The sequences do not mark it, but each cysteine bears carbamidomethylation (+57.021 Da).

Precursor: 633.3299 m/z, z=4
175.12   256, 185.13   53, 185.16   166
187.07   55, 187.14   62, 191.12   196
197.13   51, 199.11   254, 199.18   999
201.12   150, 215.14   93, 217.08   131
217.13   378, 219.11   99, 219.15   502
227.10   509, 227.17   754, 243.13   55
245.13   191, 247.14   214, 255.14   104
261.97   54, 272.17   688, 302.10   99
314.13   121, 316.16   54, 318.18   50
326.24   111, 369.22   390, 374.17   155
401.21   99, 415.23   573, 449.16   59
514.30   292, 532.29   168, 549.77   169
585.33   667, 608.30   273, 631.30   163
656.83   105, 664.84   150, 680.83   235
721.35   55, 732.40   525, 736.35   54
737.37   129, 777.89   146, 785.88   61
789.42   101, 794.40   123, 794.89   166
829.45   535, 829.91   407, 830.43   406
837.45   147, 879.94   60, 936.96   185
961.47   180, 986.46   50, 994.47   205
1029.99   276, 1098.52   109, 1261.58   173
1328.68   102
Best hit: TPDVNKQGFIDLPEFPFALEPR (very high, 99%)
Mods: none; Chemical formula: C118H176N28O34; Theoretical neutral mass: 2529.2904 Da; Mass error: +0.0 ppm; Backbone bonds with an ion: 12 of 21; Protein: Hcy-binding domain-containing protein (TRIADDRAFT_63716, B3RR62); Location: 293-314; Residues the ladder does not order: T1-P2, V4-D11, P13-E14
Peak labels: 175.12 y1, 272.17 y2, 401.21 y3, 514.30 y4, 585.33 y5, 732.40 y6, 829.45 y7, 415.23 y7²⁺, 199.11 b2, 314.13 b3, 608.30 b11²⁺, 1328.68 b12, 664.84 b12²⁺, 777.89 b14²⁺, 255.14 y2-NH3, 316.16 PFA internal, 318.18 GFI internal, 374.17 PEF internal

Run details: The specimen is from Trichoplax sp. H2. Conditions of this sample: material: whole animals. Protein digestion was performed with trypsin. Fragmentation: HCD; instrument: Q Exactive.